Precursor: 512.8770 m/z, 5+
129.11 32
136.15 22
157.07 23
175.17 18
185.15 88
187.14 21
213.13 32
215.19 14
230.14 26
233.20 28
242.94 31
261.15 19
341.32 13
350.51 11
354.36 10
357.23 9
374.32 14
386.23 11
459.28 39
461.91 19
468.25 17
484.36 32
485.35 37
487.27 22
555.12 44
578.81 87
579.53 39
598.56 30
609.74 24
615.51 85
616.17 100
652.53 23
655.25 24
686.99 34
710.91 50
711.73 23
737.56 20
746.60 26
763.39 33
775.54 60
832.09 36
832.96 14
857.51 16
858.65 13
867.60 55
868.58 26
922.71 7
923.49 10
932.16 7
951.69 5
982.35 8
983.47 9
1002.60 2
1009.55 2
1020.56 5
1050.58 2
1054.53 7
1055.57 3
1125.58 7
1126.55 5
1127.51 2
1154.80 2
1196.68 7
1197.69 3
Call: LVGSQLTQALESHAAAFKERFEK (0.99)
Modified residues: none
Calculated mass: 2559.3445 Da
Intensity explained: 45%
Taxon: Mus musculus
Interpreted peaks:
a2	185.15
y15+++	578.81
y13++	775.54
y15++	867.60
y12++	710.91
y14+++	555.12
y4	579.53
b5	485.35
y14++	832.09
y1-H2O	129.11
b2	213.13
b6	598.56
y17+++	655.25
b7++	350.51
y7	983.47
b4	357.23
y17++	982.35
y9	1125.58
y16-H2O++	922.71
y10	1196.68
y8	1054.53
y9 M+1	1126.55
y10 M+1	1197.69
y8 M+1	1055.57

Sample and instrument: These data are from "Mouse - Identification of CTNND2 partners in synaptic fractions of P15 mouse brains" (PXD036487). Sample source (organism): Mus musculus. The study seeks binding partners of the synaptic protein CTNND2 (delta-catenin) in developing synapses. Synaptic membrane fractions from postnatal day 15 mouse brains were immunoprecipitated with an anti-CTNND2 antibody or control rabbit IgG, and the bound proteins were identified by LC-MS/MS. Brain subcellular fractionation gave CHAPS-solubilised synaptic membranes; co-IP used anti-CTNND2 or IgG cross-linked to protein G magnetic beads; on-bead trypsin/LysC digestion; C18 StageTip desalting; LC-MS/MS on an Orbitrap Fusion. Conditions of this sample: strain: Swiss; material: brain synaptic membrane fraction; time: postnatal day 15. Peptides were produced with trypsin as the protease. Mass spectrometer Orbitrap Fusion, fragmentation HCD. MS2 resolution: low (0.5 m/z tolerance).